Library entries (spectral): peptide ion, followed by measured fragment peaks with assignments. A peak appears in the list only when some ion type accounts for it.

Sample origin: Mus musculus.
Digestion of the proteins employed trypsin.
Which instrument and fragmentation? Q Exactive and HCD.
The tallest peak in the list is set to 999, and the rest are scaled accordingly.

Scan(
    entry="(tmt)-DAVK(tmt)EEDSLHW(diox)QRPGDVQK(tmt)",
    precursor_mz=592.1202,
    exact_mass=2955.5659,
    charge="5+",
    msms=[(102.055, 41, "imm. E"), (110.072, 846, "imm. H"), (230.170, 566, "tag ion"), (270.108, 73, "int PGD"), (345.197, 183, "b1"), (356.135, 66, "int HW(diox)"), (376.276, 416, "y1"), (416.234, 151, "b2"), (436.755, 37, "y6(2+)"), (436.784, 220, "b4(2+)"), (487.307, 237, "a3"), (501.306, 194, "b5(2+)"), (504.334, 212, "y2"), (504.602, 197, "y10(3+)"), (504.937, 206, "y10(3+) 13C"), (514.807, 46, "y7(2+)"), (515.304, 137, "b3"), (565.828, 140, "b6(2+)"), (569.829, 41, "y8-H2O(2+)"), (570.324, 76, "y8-NH3(2+)"), (571.303, 45, "y12(3+)"), (578.835, 133, "y8(2+)"), (603.403, 335, "y3"), (623.340, 999, "b7(2+)"), (657.851, 233, "b8-H2O(2+)"), (666.856, 484, "b8(2+)"), (679.357, 342, "y9-NH3(2+)"), (687.870, 218, "y9(2+)"), (714.391, 62, "b9-H2O(2+)"), (723.398, 153, "b9(2+)"), (756.399, 225, "y10(2+)"), (785.395, 70, "b16(3+)"), (872.504, 139, "y6")]
)
P(correct): 90%

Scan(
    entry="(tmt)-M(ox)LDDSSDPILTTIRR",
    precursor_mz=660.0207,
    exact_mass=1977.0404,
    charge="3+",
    msms=[(112.087, 89, "imm. R-NH3"), (158.093, 50, "y1-NH3"), (175.119, 485, "y1"), (230.171, 445, "tag ion"), (313.208, 82, "y2-H2O"), (324.228, 50, "int PIL"), (380.247, 61, "y6(2+)"), (426.293, 57, "y3-H2O"), (444.301, 37, "y3"), (472.290, 39, "int TTIR"), (476.310, 63, "y8-H2O(2+)"), (485.315, 999, "y8(2+)"), (528.327, 47, "y4-NH3"), (541.319, 167, "b3-CH4SO"), (629.372, 89, "y5-NH3"), (629.860, 65, "y11(2+)"), (638.688, 62, "precursor-CH4SO(3+)"), (646.401, 90, "y5"), (656.346, 251, "b4-CH4SO"), (742.459, 124, "y6-NH3"), (743.383, 39, "b5-CH4SO"), (759.485, 64, "y6"), (945.438, 458, "b7-CH4SO"), (952.601, 36, "y8-NH3"), (1009.438, 54, "b7")]
)
P(correct): 99%

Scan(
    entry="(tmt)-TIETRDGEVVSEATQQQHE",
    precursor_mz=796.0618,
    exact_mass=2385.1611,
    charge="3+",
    msms=[(101.072, 132, "imm. Q"), (110.072, 999, "imm. H"), (212.103, 37, "int TQ-H2O"), (217.082, 65, "int SE"), (230.114, 86, "int TQ"), (230.170, 300, "tag ion"), (257.125, 74, "int QQ"), (267.109, 200, "y2-H2O"), (285.119, 555, "y2"), (303.223, 38, "a1"), (331.218, 114, "b1"), (395.168, 89, "y3-H2O"), (396.151, 124, "y3-NH3"), (444.302, 83, "b2"), (473.264, 149, "b6(2+)"), (524.208, 43, "y4-NH3"), (566.296, 235, "b8(2+)"), (573.344, 223, "b3"), (615.830, 175, "b9(2+)"), (665.365, 153, "b10(2+)"), (699.875, 54, "b11-H2O(2+)"), (700.376, 65, "b11-H2O(2+) 13C"), (708.880, 112, "b11(2+)"), (764.395, 58, "b12-H2O(2+)"), (764.896, 69, "b12-NH3(2+)"), (773.402, 337, "b12(2+)"), (808.920, 227, "b13(2+)"), (809.422, 260, "b13(2+) 13C"), (850.439, 131, "b14-H2O(2+)"), (850.940, 177, "b14-H2O(2+) 13C"), (859.446, 96, "b14(2+)"), (914.468, 66, "b15-H2O(2+)"), (923.474, 128, "b15(2+)"), (945.526, 43, "b6"), (987.505, 90, "b16(2+)"), (1051.534, 38, "b17(2+)"), (1114.562, 45, "b8-NH3")]
)
P(correct): 99%

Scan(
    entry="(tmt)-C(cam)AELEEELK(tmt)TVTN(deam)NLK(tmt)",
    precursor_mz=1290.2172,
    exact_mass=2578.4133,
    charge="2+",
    msms=[(230.170, 585, "tag ion"), (359.248, 14, "y1-NH3"), (362.206, 106, "a1"), (376.276, 335, "y1"), (390.201, 194, "b1"), (433.243, 71, "a2"), (461.239, 88, "b2"), (489.360, 166, "y2"), (562.286, 63, "a3"), (586.376, 60, "y3-NH3"), (590.281, 264, "b3"), (603.403, 999, "y3"), (675.369, 23, "a4"), (700.420, 18, "y4-H2O"), (701.400, 18, "y4-NH3"), (703.366, 103, "b4"), (718.432, 139, "y4"), (780.920, 15, "b9(2+)"), (809.988, 16, "y10(2+)"), (810.494, 19, "y10(2+) 13C"), (819.477, 72, "y5"), (832.403, 124, "b5"), (961.452, 101, "b6"), (989.018, 129, "b13(2+)"), (995.573, 25, "y13(2+)"), (1019.592, 56, "y7"), (1090.493, 110, "b7"), (1203.579, 24, "b8"), (1281.713, 83, "precursor-NH3(2+)"), (1977.023, 45, "b13"), (1978.036, 75, "b13 13C")]
)
P(correct): 99%